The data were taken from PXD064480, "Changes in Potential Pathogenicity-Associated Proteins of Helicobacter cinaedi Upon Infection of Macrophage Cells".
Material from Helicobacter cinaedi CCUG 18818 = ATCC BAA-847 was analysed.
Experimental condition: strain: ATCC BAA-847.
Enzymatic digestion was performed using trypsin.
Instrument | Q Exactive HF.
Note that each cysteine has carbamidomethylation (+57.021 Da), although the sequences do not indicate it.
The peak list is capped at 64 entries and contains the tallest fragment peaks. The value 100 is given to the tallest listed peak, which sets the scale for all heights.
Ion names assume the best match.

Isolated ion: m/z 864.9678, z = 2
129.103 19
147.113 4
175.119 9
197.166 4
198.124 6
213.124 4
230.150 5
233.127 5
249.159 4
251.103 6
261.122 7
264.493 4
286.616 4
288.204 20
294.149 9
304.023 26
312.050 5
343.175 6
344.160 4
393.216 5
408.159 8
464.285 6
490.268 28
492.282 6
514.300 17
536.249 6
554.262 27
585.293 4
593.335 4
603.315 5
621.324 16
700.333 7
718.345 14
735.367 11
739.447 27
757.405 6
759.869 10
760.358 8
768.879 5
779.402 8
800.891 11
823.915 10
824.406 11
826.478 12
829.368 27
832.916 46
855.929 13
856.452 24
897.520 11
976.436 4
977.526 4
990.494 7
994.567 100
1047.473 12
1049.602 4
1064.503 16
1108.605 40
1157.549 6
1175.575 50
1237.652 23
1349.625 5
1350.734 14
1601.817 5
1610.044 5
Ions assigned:
y(9)	994.567
y(10)	1108.605
y(6)	739.447
p-NH3^2	856.452
y(11)	1237.652
y(2)	288.204
y(4)	514.300
b(5)	621.324
b(6)-NH3	718.345
y(12)	1350.734
y(7)	826.478
b(6)	735.367
y(8)	897.520
y(1)	175.119
b(9)	990.494
y(13)^2	757.405
a(4)	464.285
b(4)	492.282
b(2)-H2O	198.124
int. SY	251.103
b(5)-H2O	603.315
Hits:
#1 KSYLENPASPKPELR, confident, 99%
Mods: none
Molecular formula: C77H125N21O24
Share of listed intensity explained: 45%
Source protein: Biotin sulfoxide reductase (bisC, A0AAI8MPH3)
Residues: 108-122
Neutral mass: 1727.921 Da
Stretches of unproven order: K1-S2, P10-K11, P12-E13
Further peaks fit a co-eluting peptide: EREEAVDFAKPYM(ox)K, charge 2, m/z 864.92; its peaks: y(1) 147.113, y(2) 294.149, y(4) 554.262, b(7) 829.368, b(8) 976.436, b(9) 1047.473, b(10) 1175.575